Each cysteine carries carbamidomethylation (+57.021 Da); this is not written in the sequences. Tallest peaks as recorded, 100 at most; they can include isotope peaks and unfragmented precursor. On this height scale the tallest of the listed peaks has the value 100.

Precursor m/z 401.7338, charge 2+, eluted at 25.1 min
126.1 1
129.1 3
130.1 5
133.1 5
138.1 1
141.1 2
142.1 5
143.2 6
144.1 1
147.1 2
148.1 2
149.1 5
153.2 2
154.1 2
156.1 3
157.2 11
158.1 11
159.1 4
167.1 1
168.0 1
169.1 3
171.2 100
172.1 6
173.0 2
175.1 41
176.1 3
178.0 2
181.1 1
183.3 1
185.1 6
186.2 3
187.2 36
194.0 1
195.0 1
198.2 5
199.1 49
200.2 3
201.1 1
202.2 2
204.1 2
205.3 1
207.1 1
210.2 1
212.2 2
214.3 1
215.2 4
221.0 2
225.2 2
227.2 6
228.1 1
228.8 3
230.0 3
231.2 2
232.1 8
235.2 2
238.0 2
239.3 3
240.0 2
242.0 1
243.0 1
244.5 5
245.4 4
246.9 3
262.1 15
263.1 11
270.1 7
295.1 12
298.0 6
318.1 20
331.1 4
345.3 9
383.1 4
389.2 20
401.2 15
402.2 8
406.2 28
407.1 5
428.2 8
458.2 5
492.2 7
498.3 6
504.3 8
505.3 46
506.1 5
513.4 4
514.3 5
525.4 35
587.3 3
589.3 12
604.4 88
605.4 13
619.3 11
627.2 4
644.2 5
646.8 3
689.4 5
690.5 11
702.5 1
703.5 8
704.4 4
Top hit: VVVVACR
Conf.: 0.99
Next best: nothing close
Modifications: only the fixed ones | Monoisotopic mass: 801.4531 Da | Mass error: -0.1 ppm | Intensity explained: 52% | Bonds covered: 5 of 6 | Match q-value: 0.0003 | Species: Mycolicibacterium smegmatis | Neutral mass: 801.453 Da | Order taken from the database: A5-C6
Identified fragments:
- y1-H2O, 157.2
- y1-NH3, 158.1
- a2, 171.2
- y1, 175.1
- b2, 199.1
- y2-NH3, 318.1
- y3-NH3, 389.2
- y3, 406.2
- y3 13C, 407.1
- y4, 505.3
- y4 13C, 506.1
- y5-NH3, 587.3
- y5, 604.4
- y5 13C, 605.4
- y6, 703.5
- y6 13C, 704.4

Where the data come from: The biological source of the sample is Mycolicibacterium smegmatis. Sample details: material: whole cells; medium: Middlebrook 7H9; time: mid-exponential phase (OD600 0.8); genotype: nagA deletion mutant. Peptides were generated by digestion with trypsin. The instrument was Orbitrap Fusion. Expect fragment mass errors of up to 0.5 m/z.